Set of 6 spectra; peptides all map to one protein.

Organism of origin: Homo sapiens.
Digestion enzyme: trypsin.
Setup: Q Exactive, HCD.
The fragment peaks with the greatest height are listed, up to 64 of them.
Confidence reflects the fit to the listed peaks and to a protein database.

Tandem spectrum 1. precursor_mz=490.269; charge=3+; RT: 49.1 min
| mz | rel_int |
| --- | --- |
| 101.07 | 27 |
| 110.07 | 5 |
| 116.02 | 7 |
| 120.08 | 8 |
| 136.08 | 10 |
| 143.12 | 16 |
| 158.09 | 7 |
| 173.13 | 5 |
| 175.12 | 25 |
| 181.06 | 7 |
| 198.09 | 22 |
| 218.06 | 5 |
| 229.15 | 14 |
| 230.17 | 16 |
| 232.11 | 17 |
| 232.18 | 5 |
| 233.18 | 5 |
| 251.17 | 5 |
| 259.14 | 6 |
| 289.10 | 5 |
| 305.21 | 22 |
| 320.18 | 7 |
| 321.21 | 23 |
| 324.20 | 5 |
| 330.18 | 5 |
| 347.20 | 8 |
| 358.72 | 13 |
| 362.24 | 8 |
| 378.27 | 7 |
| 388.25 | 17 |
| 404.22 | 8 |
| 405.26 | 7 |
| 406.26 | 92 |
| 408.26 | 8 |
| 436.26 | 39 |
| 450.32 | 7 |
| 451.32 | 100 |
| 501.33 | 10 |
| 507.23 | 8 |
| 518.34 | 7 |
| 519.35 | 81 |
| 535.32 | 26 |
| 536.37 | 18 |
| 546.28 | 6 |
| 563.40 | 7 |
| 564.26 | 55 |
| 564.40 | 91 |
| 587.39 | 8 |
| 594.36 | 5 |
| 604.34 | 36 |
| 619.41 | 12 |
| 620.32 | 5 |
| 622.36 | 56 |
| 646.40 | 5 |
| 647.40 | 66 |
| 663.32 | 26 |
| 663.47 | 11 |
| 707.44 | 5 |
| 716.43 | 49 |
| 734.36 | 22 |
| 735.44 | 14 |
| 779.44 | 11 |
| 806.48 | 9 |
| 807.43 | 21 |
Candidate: (+304.21)-MVSIAVGC(+57.02)ATR (0.99)
Peak annotations: b3 622.36, y5 564.26, b1 436.26, b3-18 604.34, b2 535.32, y6 663.32, y1 175.12, y7 734.36, cleaved tag 305.21, b4 735.44, b5 806.48, y3 347.20, a1 408.26, y4 507.23, y1-17 158.09, y2-17 259.14, a3 594.36, a4 707.44, y3-17 330.18, int(GC(+57.02)A) 289.10

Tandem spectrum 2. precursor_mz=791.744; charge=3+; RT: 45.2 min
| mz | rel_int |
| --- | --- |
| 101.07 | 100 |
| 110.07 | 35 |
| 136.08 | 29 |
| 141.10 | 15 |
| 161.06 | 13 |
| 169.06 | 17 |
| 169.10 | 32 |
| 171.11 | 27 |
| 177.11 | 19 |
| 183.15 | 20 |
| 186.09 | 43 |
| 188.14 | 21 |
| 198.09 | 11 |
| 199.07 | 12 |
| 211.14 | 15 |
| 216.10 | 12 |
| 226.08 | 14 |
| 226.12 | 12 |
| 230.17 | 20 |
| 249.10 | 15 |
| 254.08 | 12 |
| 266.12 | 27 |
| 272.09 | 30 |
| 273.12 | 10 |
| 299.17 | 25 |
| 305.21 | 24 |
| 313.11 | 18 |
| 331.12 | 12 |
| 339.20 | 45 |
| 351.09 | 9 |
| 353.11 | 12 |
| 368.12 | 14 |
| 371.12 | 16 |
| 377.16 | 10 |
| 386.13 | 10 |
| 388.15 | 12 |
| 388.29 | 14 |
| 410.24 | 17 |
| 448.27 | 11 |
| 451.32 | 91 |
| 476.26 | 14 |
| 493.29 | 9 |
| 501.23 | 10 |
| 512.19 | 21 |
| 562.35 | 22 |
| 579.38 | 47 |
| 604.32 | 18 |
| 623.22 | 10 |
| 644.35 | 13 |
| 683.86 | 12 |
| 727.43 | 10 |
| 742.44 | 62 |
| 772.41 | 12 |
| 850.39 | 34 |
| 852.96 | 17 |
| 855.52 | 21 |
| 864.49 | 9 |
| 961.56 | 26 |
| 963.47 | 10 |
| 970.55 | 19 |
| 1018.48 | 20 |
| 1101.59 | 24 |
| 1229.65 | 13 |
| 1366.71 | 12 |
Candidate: LGQSDPAPLQHQMDIYQK(+304.21) (0.99)
Peak annotations: immonium Q 101.07, y1 451.32, y3 742.44, y2 579.38, int(PLQ) 339.20, immonium H 110.07, immonium Y 136.08, b2 171.11, b3 299.17, cleaved tag 305.21, y6 1101.59, y2-17 562.35, int(HQMD) 512.19, y4 855.52, y5 970.55, int(PLQHQ) 604.32, int(QSD-18) 313.11, y11^2 852.96, int(APLQ) 410.24, int(PLQH) 476.26, y7 1229.65, int(PAPLQH) 644.35, y8 1366.71, int(QSD) 331.12, int(GQSD) 388.15, y8^2 683.86, int(GQS) 273.12, b5 501.23

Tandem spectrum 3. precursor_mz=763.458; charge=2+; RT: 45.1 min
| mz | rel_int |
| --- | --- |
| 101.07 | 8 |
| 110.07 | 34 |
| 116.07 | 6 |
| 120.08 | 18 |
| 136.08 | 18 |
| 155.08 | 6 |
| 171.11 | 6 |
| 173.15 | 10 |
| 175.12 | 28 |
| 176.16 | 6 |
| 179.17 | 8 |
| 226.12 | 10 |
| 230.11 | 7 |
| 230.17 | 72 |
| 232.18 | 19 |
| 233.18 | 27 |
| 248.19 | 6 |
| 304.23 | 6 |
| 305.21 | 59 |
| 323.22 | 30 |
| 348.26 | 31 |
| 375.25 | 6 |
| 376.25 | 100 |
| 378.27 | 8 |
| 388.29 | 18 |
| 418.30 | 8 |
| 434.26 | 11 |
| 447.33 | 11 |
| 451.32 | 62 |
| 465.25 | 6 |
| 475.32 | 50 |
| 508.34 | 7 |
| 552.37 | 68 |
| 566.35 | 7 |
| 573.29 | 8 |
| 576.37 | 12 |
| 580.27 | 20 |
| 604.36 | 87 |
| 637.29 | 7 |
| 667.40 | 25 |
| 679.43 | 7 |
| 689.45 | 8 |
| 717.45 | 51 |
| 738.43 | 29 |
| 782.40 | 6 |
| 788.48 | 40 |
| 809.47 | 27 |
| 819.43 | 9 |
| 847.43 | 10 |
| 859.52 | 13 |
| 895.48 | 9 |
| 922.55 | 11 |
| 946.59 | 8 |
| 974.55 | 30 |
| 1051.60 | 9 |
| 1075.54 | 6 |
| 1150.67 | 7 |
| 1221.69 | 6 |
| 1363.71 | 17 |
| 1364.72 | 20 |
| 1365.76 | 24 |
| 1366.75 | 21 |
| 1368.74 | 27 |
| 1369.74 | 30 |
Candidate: (+304.21)-AVELAAN(+0.98)TK(+304.21) (0.99)
Peak annotations: b1 376.25, b3 604.36, y2 552.37, y1 451.32, cleaved tag 305.21, b4 717.45, b2 475.32, b5 788.48, a1 348.26, b7 974.55, y4 738.43, y5 809.47, y3 667.40, b6 859.52, a3 576.37, y6 922.55, a2 447.33, y7 1051.60, a4 689.45, y8 1150.67

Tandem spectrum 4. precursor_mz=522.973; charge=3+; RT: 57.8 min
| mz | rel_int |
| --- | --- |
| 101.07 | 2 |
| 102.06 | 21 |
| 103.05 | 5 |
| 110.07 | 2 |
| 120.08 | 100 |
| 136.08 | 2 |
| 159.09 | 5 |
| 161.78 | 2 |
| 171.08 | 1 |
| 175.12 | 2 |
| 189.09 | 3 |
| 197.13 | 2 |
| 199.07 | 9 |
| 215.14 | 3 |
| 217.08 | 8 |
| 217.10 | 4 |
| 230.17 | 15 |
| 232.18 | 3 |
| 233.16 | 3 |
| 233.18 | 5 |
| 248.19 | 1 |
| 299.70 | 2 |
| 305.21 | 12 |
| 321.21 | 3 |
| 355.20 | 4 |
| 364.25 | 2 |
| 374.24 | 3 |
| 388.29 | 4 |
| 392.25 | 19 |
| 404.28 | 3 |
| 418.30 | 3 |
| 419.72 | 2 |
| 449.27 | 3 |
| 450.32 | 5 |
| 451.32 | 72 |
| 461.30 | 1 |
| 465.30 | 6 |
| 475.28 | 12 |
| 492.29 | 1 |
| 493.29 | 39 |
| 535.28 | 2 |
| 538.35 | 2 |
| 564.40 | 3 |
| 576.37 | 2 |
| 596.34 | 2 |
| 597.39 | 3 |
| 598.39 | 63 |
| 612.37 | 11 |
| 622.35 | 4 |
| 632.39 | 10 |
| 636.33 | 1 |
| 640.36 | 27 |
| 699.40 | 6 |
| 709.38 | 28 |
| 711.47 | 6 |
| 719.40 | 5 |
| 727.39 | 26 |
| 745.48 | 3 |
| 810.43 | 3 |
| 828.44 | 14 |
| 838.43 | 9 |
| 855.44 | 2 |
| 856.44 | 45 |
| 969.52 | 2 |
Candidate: (+304.21)-STFSEIFK(+304.21) (0.99)
Peak annotations: immonium F 120.08, y1 451.32, y2 598.39, b5 856.44, b2 493.29, b4-18 709.38, b3 640.36, b4 727.39, immonium E 102.06, b1 392.25, a5 828.44, cleaved tag 305.21, b2-18 475.28, a3 612.37, b5-18 838.43, int(SE-18) 199.07, int(SE) 217.08, y3 711.47, a4 699.40, a2 465.30, b3-18 622.35, int(SE-28) 189.09, y2^2 299.70, a1 364.25, b6 969.52

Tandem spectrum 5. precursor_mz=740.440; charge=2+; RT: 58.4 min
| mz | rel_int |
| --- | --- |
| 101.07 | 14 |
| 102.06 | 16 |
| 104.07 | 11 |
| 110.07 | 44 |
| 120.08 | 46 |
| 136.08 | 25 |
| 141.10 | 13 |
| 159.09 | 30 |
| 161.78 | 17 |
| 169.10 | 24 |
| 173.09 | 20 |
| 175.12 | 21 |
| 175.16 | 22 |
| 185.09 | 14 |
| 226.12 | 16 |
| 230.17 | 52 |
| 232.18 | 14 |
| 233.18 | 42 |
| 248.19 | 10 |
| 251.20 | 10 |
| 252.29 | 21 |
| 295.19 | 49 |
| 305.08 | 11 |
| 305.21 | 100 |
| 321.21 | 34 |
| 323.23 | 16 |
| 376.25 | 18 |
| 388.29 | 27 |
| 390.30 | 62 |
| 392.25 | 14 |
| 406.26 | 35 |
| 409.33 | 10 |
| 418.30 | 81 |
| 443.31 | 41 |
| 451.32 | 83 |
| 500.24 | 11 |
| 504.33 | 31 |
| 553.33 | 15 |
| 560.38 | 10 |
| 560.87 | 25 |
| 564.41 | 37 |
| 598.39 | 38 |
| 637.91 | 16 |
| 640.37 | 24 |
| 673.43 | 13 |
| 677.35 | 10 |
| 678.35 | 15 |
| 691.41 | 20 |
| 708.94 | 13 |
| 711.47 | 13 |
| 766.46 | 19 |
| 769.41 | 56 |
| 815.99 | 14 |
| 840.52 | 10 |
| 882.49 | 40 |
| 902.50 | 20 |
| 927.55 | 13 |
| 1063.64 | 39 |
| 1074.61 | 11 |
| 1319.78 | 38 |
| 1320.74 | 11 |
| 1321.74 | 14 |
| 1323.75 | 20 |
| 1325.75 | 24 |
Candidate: (+304.21)-TFSEIFK(+304.21) (0.99)
Peak annotations: cleaved tag 305.21, y1 451.32, b4 769.41, immonium F 120.08, b5 882.49, y2 598.39, b1 406.26, b3 640.37, immonium E 102.06, b2 553.33, y5 927.55, y3 711.47, y6 1074.61, y4 840.52

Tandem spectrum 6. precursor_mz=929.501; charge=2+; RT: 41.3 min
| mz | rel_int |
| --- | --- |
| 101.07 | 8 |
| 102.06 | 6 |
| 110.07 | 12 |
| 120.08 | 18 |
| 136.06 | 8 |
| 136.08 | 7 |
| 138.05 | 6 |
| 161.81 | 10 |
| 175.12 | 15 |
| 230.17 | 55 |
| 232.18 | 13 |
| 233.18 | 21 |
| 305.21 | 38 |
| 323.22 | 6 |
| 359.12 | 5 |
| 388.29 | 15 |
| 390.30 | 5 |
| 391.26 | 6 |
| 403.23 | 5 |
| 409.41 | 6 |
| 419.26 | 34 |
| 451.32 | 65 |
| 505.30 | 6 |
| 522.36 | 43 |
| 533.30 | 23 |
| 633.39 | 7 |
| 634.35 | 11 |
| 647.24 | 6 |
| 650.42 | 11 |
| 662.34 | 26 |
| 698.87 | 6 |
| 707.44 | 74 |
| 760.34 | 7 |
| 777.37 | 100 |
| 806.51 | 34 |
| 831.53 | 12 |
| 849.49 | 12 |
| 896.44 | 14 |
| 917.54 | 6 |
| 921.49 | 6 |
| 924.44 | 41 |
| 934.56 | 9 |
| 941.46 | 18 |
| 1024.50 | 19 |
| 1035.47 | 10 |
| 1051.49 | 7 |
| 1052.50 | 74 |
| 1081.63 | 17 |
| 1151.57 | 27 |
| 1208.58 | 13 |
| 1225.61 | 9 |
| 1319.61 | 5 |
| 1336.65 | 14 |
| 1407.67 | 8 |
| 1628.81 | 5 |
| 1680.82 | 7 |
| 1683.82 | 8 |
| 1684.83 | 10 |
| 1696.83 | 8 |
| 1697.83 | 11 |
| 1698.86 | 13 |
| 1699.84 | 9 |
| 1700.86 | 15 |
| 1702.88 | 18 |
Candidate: (+304.21)-NNEDFQVGQAK(+304.21) (0.99)
Peak annotations: b4 777.37, y4 707.44, b6 1052.50, y1 451.32, y2 522.36, b5 924.44, cleaved tag 305.21, b1 419.26, y5 806.51, b7 1151.57, b3 662.34, b2 533.30, a6 1024.50, immonium F 120.08, y7 1081.63, a5 896.44, b9 1336.65, b8 1208.58, a3 634.35, y3 650.42, b6-17 1035.47, y6 934.56, b10 1407.67, immonium Q 101.07, b4-17 760.34, y3-17 633.39, y6-17 917.54, immonium E 102.06, a2 505.30, a1 391.26, int(NED) 359.12, b9-17 1319.61

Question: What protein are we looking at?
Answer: Transketolase (TKT, P29401).

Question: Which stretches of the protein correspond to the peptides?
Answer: LGQSDPAPLQHQMDIYQK (187-204), STFSEIFK (345-352), TFSEIFK (346-352), MVSIAVGCATR (369-379), AVELAANTK (457-465), NNEDFQVGQAK (483-493).

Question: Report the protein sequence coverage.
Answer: Of 623 residues, they cover 57 (9%).